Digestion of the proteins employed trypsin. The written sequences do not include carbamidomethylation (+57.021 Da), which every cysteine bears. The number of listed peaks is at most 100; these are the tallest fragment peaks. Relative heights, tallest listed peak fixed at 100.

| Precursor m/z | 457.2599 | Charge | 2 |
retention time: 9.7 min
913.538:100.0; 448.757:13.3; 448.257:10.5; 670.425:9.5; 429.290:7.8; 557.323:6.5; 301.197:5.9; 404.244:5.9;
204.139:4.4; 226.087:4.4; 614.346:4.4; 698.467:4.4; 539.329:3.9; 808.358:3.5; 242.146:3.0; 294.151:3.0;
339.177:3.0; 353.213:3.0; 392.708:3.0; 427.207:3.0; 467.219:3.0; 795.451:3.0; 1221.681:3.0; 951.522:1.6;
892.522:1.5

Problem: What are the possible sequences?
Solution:
#1 ENIQKPGK (confidence 90%)

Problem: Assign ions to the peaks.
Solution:
204.139	y2
226.087	b2-H2O
301.197	y3
339.177	b3-H2O
429.290	y4
448.257	prec-H2O++
448.757	prec-NH3++
467.219	b4-H2O
557.323	y5
670.425	y6
913.538	prec

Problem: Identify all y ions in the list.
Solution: y2, y3, y4, y5 and y6.